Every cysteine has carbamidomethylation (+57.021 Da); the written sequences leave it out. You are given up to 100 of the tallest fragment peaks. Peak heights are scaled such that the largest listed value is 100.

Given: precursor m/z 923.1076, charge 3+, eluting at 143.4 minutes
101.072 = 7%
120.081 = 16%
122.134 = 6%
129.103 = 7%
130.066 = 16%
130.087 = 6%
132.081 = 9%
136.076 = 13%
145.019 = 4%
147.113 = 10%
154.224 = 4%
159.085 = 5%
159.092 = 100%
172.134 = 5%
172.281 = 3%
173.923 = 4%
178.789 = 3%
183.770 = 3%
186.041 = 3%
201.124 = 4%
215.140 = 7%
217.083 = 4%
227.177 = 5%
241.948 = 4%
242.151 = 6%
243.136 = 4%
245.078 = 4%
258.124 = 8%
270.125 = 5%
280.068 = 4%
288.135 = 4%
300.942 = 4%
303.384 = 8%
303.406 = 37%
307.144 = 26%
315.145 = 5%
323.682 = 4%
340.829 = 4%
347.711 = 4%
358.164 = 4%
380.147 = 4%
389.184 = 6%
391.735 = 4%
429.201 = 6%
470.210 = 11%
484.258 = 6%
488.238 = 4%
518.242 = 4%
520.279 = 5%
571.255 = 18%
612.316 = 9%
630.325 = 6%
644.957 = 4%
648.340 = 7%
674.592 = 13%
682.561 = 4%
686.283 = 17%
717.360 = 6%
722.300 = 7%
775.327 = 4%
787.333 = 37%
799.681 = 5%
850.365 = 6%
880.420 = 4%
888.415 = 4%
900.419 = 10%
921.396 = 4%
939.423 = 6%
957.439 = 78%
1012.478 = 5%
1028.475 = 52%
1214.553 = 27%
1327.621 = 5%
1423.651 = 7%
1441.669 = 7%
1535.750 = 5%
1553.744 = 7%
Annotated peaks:
ion	m/z
y1 +K	147.113
y2 +C	307.144
y3 +Y	470.210
y4 +T	571.255
y5 +D	686.283
y6 +T	787.333
y7 +L	900.419
y8 +G	957.439
y9 +A	1028.475
y10 +W	1214.553
b5	520.279
b7 +GA	648.340
b10 +SYN	1012.478
b15	1553.744
y1-H2O	129.103
y1-NH3	130.087
y8-H2O	939.423
b3-H2O	288.135
b4-H2O	389.184
b7-H2O	630.325
b8-H2O	717.360
b9-H2O	880.420
b14-NH3	1423.651
b15-H2O	1535.750
internal TL	215.140
internal TD	217.083
internal LGA	242.151
internal LE	243.136
internal ED	245.078
internal WA	258.124
internal WAG	315.145
internal LED	358.164
internal DTY	380.147
internal LEDA	429.201
imm(F)	120.081
imm(Y)	136.076
imm(W)	159.092
Peptide call: FGTTLGASYNLEDALWAGLTDTYCK (confidence 0.99)
Error: +5.9 ppm
Explained intensity: 69%
Bonds covered: 13 of 24
Precursor neutral mass: 2766.301 Da
Residues the ladder does not order: F1-L5, G6-A7, S8-N10, L11-L15

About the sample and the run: organism=Drosophila melanogaster. The study maps mitochondrial protein methylation in Drosophila larvae using stable isotope labelling of amino acids in flies (methyl-SILAF) on holidic food. These runs appear to test whether folate species contribute methyl groups to proteins: larvae were fed heavy-labelled serine and total lysates were compared with a background run. Proteolysis was carried out with trypsin. Precursor fragmentation: HCD.